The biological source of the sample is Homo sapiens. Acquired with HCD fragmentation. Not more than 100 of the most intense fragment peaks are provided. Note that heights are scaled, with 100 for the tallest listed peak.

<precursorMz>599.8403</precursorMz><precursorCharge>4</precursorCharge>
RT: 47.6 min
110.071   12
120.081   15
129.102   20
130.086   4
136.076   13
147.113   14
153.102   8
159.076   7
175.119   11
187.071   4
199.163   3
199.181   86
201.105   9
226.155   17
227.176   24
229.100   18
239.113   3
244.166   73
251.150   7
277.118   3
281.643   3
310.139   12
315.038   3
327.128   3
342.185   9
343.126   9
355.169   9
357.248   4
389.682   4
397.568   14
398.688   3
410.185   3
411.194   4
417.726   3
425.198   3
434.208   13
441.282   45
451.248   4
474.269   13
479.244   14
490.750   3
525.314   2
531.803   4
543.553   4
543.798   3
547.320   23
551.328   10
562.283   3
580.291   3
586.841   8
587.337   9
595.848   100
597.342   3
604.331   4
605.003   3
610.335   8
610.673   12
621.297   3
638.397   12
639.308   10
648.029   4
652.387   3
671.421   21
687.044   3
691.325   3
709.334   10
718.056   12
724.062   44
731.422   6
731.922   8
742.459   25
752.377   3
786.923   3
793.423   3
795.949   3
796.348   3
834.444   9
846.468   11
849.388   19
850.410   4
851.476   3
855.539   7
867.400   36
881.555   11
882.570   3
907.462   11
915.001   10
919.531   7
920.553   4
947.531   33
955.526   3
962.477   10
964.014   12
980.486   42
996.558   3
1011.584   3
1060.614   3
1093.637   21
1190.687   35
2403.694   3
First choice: LLPMLHTESALPPDGRPTLLPK
Conf.: firm
Formula: C109H182N28O30S
Theoretical neutral mass: 2395.3297 Da
Mass error: +1.0 ppm
Explained intensity: 61%
Bond coverage: 14 of 21
Organism: Homo sapiens
Observed mass: 2395.332 Da
Peak assignments:
* 147.113 = y1
* 244.166 = y2
* 357.248 = y3
* 881.555 = y8
* 441.282 = y8^2
* 1093.637 = y10
* 547.320 = y10^2
* 1190.687 = y11
* 595.848 = y11^2
* 397.568 = y11^3
* 652.387 = y12^2
* 731.422 = y14^2
* 795.949 = y15^2
* 846.468 = y16^2
* 915.001 = y17^2
* 610.335 = y17^3
* 648.029 = y18^3
* 724.062 = y20^3
* 227.176 = b2
* 964.014 = b18^2
* 129.102 = y1-H2O
* 130.086 = y1-NH3
* 226.155 = y2-H2O
* 586.841 = y11-H2O^2
* 587.337 = y11-NH3^2
* 199.181 = a2
* 159.076 = internal-SA
* 201.105 = internal-PM-CO
* 229.100 = internal-PM
* 239.113 = internal-HT
* 251.150 = internal-LH
* 310.139 = internal-PPD
* 342.185 = internal-LPM
* 479.244 = internal-PMLH
* 580.291 = internal-PMLHT
* 709.334 = internal-PMLHTE
* 110.071 = immonium H
* 610.673 = y17^3+i
* 731.922 = y14^2+i